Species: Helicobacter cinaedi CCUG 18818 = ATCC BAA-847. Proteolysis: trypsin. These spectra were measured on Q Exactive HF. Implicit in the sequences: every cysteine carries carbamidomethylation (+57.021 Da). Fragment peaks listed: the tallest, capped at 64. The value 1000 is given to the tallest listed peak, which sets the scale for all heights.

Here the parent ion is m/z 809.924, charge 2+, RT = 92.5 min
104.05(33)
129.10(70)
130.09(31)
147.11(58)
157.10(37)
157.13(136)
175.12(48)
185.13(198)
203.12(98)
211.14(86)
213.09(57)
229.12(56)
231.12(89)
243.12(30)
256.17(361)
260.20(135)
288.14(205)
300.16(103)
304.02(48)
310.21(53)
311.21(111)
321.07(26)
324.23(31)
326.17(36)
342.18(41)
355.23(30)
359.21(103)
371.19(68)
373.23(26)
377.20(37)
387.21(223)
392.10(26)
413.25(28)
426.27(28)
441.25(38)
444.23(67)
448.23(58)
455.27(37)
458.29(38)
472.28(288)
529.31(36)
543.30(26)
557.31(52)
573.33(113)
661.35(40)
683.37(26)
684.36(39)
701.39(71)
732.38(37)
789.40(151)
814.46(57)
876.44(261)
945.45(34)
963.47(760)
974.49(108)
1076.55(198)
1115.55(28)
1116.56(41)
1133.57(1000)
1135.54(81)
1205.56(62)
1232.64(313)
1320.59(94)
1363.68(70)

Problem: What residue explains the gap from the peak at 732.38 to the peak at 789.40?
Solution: The separation is 57.02, consistent with glycine (G) at residue mass 57.02.

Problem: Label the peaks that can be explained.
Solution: {"M immonium": 104.05, "a2": 129.10, "b2": 157.10, "y1": 175.12, "int VM-CO": 203.12, "int VM": 231.12, "b3": 256.17, "int GVM": 288.14, "a4": 359.21, "y3": 377.20, "b4": 387.21, "y4": 448.23, "b6": 543.30, "y6": 661.35, "y7": 732.38, "y8": 789.40, "y9": 876.44, "y10": 963.47, "y11": 1076.55, "y12-H2O": 1115.55, "y12": 1133.57, "y13": 1232.64, "y14": 1363.68}

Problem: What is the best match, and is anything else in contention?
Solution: VGVMVGISSGANVAMAR
Estimated probability: 0.99
Probable second peptide in the scan: LAIDACCIQTPDIK, charge 2, m/z 809.40; its peaks: y1 147.11, b2 185.13, y2 260.20, y4 472.28, y5 573.33, y6 701.39, y7 814.46, y8 974.49, y11 1320.59